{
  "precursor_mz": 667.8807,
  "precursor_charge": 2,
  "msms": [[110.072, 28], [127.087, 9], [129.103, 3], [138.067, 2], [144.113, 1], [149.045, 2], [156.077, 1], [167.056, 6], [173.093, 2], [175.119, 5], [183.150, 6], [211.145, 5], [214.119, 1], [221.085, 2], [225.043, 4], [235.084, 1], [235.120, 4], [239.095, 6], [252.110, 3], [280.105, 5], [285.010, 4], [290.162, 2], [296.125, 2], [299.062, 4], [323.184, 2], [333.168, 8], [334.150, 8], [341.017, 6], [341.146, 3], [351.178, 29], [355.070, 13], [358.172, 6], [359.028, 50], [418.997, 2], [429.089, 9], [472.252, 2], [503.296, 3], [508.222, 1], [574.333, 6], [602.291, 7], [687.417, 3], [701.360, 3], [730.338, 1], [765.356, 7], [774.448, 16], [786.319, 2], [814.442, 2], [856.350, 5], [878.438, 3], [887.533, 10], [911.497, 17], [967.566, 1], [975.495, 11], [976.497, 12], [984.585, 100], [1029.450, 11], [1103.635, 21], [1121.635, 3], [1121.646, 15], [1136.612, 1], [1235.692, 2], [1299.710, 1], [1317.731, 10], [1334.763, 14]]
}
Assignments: 175.119 -> y1 +R, 503.296 -> y5, 574.333 -> y6 +A, 687.417 -> y7 +I, 774.448 -> y8 +S, 887.533 -> y9 +I, 984.585 -> y10 +P, 1121.646 -> y11 +H, 1235.692 -> y12 +N, 214.119 -> b2 +VN, 351.178 -> b3 +H, 967.566 -> y10-NH3, 1103.635 -> y11-H2O, 333.168 -> b3-H2O, 334.150 -> b3-NH3, 472.252 -> b10-NH3^2, 323.184 -> a3, 1334.763 -> p, 173.093 -> internal AT, 183.150 -> internal PI-CO, 211.145 -> internal PI, 235.120 -> internal HP, 252.110 -> internal NH, 110.072 -> H immonium
Rank 1: VNHPISIAGATVR (near certain)
Modified residues: none | Theoretical neutral mass: 1333.7466 Da | Error: +0.2 ppm | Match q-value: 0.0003 | Protein match: Putative 4-hydroxy-4-methyl-2-oxoglutarate aldolase (HWQ14_06315, A0A7H8UD24)

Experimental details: Origin (species): Enterobacter cloacae. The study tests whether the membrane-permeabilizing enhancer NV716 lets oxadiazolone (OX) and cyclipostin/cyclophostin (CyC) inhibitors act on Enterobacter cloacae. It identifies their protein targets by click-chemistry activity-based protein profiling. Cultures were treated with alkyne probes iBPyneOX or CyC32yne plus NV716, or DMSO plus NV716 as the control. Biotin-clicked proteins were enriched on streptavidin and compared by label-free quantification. Experimental condition: strain: ATCC 23355; material: cell lysate; extract: streptavidin enrichment of click-labelled proteins. The protein sample was treated with trypsin for digestion. Instrument: Q Exactive Plus. The peak lists were processed by MaxQuant, which moves fragments of known charge to their 1+ m/z.